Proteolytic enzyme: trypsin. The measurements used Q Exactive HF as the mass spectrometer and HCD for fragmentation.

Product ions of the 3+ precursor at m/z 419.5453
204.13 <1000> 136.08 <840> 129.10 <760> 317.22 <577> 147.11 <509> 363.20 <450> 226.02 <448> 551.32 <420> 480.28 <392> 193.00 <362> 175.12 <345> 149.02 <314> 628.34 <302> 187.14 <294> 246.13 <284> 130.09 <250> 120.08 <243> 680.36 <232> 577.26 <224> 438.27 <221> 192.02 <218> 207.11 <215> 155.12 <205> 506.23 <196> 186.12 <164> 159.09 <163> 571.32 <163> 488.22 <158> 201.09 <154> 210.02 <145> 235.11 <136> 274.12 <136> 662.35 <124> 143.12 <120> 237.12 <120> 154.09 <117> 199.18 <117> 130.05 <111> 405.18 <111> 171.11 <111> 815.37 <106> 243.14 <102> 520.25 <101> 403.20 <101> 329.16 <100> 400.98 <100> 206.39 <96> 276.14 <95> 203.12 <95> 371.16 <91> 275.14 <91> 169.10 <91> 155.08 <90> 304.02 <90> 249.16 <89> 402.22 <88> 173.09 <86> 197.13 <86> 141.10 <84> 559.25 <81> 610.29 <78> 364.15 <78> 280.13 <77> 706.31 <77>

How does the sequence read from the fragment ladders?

The 3+ precursor at m/z 419.5453 corresponds to a neutral mass of 1255.614 Da.

In the y series, reading runs from the C-terminus and begins at water plus a proton (19.018):
y1 147.11: +128.09 = K
y2 204.13: +57.02 = G
y3 317.22: +113.09 = L/I
y4 480.28: +163.06 = Y
y5 551.32: +71.04 = A
y6 680.36: +129.04 = E
What remains between the final y ion and the whole peptide (MH+)? 576.26 = an open gap

The b ladder begins at 1.007 (a proton) and is read from the N-terminus:
b2 276.14: +275.13 = a gap that could be F + Q, or K + M(+15.99)
b3 405.18: +129.04 = E
b4 506.23: +101.05 = T
b5 577.26: +71.03 = A
b6 706.31: +129.05 = E

So far the sequence reads [275.13]ETAEAYLGK, with masses in place of the unread parts. I and L are not distinguished.

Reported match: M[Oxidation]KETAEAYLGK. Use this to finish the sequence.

The gap of 275.13 is M[Oxidation]K, calculated 275.130.
Whole peptide: calculated 1255.612 Da, measured 1255.614.

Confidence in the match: 99%
Matched peaks: 129.10 -> y1-H2O | 130.09 -> y1-NH3 | 136.08 -> Y immonium | 147.11 -> y1 | 186.12 -> y2-H2O | 204.13 -> y2 | 276.14 -> b2 | 280.13 -> b5-H2O++ | 317.22 -> y3 | 364.15 -> int EAY | 405.18 -> b3 | 480.28 -> y4 | 488.22 -> b4-H2O | 506.23 -> b4 | 551.32 -> y5 | 559.25 -> b5-H2O | 577.26 -> b5 | 662.35 -> y6-H2O | 680.36 -> y6 | 706.31 -> b6